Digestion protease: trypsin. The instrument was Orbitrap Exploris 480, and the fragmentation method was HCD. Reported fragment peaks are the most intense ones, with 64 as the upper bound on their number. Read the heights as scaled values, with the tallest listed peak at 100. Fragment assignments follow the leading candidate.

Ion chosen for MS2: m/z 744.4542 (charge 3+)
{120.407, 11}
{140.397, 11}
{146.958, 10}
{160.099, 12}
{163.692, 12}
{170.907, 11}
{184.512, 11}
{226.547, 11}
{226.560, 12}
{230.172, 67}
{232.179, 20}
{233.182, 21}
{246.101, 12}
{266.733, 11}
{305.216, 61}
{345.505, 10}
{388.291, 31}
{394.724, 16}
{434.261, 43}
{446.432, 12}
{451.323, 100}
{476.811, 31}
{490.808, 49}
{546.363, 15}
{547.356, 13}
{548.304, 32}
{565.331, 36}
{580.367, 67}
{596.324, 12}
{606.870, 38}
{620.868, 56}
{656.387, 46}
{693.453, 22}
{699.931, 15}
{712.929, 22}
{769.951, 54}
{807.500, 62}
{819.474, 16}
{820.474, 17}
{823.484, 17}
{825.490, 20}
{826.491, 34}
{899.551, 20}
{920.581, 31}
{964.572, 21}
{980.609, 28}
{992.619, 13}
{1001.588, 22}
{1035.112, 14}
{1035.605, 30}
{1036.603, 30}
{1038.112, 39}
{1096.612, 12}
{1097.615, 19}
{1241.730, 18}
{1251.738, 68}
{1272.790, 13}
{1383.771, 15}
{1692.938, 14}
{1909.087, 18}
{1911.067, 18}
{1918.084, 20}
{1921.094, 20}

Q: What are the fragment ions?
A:
m/z 451.323: y1 +K[+304.2071]
m/z 580.367: y2 +E
m/z 693.453: y3 +L
m/z 807.500: y4 +N
m/z 920.581: y5 +L
m/z 1251.738: y8 +PYA
m/z 899.551: y10++ +NK[+304.2071]
m/z 434.261: b1 +[+304.2071]-E
m/z 548.304: b2 +N
m/z 980.609: b3 +K[+304.2071]
m/z 490.808: b3++
m/z 620.868: b5++ +PY
m/z 656.387: b6++ +A
m/z 712.929: b7++ +L
m/z 769.951: b8++ +N
m/z 826.491: b9++ +L
m/z 547.356: int. NK[+304.2071]
m/z 305.216: whole tag

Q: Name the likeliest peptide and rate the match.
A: {"[+304.2071]-ENK[+304.2071]PYALNLEK[+304.2071]": "near certain, 99%"}

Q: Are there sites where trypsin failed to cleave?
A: None present.

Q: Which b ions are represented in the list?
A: b1, b2, b3, b5, b6, b7, b8 and b9.

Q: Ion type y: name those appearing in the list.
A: y1, y2, y3, y4, y5, y8 and y10.

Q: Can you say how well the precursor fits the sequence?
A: The calculated value is m/z 744.4454, and the resulting error is +11.9 ppm.